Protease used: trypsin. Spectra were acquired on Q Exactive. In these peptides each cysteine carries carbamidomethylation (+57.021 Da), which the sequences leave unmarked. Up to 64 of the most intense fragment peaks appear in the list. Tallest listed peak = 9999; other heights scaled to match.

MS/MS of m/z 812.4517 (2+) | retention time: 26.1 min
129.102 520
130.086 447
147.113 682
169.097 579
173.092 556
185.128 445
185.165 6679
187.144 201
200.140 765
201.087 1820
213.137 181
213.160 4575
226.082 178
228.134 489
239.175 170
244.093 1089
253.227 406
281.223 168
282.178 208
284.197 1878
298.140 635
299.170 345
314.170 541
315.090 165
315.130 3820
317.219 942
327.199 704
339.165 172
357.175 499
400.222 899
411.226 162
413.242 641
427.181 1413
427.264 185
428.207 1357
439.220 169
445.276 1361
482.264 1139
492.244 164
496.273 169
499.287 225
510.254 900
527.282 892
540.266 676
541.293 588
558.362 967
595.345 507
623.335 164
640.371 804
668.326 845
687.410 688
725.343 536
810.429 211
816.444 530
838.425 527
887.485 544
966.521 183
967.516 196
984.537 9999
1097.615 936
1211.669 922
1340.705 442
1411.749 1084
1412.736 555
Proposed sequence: VIAENLPAEEIQGLK (0.99)
PTMs: none
Backbone bonds with an ion: 12 of 14
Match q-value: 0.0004
Peak labels:
147.113  y1+ +K
317.219  y3+ +GL
445.276  y4+ +Q
558.362  y5+ +I
687.410  y6+ +E
816.444  y7+ +E
887.485  y8+ +A
984.537  y9+ +P
1097.615  y10+ +L
1211.669  y11+ +N
1340.705  y12+ +E
1411.749  y13+ +A
213.160  b2+ +VI
284.197  b3+ +A
413.242  b4+ +E
527.282  b5+ +N
640.371  b6+ +L
129.102  y1-H2O+
130.086  y1-NH3+
427.264  y4-H2O+
966.521  y9-H2O+
967.516  y9-NH3+
510.254  b5-NH3+
623.335  b6-NH3+
185.165  a2+
499.287  a5+
169.097  internal PA
173.092  internal AE-CO
185.128  internal IA
200.140  internal NL-CO
201.087  internal AE
226.082  internal EN-H2O
228.134  internal NL
244.093  internal EN
298.140  internal PAE
299.170  internal IQG
314.170  internal IAE
315.130  internal AEN
339.165  internal ENL-H2O
357.175  internal ENL
411.226  internal LPAE
427.181  internal PAEE
540.266  internal PAEEI
668.326  internal PAEEIQ